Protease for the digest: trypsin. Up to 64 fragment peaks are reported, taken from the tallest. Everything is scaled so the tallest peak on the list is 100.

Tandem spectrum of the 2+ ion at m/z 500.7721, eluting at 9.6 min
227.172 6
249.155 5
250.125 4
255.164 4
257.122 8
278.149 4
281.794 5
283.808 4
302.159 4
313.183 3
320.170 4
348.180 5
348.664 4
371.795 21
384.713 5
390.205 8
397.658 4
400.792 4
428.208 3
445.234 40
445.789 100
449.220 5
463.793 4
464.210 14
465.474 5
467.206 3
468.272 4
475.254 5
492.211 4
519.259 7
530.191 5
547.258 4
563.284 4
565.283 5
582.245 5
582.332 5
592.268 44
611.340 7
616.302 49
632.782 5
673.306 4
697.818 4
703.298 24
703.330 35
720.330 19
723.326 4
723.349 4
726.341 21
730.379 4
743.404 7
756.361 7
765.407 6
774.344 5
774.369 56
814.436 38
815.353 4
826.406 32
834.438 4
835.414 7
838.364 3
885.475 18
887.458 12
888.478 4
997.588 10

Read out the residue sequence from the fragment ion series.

Precursor m/z 500.7721 at 2+ works out to 999.530 Da neutral mass.

y series read C-terminus first; origin at water plus a proton (19.018):
y(n) 390.205: +371.187 = a stretch that the mass alone does not identify
y(n) 519.259: +129.054 = E
y(n) 616.302: +97.043 = P
y(n) 703.330: +87.028 = S
y(n) 774.369: +71.039 = A
y(n) 887.458: +113.089 = L/I
MH+ - last y ion: 113.08 = L/I

For the b series, read from the N-terminus and start from a proton (1.007):
b2 227.172: +226.165 = perhaps L/I + L/I
b(n) 611.340: +384.168 = a stretch that the mass alone does not identify
Remaining mass between the last b ion and MH+ - H2O: 371.19 = a stretch that the mass alone does not identify

Combined: LLASPE{371.187}. These steps give only the mass of each gap. Each L may be isoleucine.

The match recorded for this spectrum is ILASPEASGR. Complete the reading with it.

ASGR weighs 371.192, for the gap of 371.187.
Whole peptide: calculated 999.535 Da, measured 999.530.

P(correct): 0.99
Annotation:
* 227.172 = b2
* 390.205 = y4
* 519.259 = y5
* 611.340 = b6
* 616.302 = y6
* 703.330 = y7
* 756.361 = y8-H2O
* 774.369 = y8
* 887.458 = y9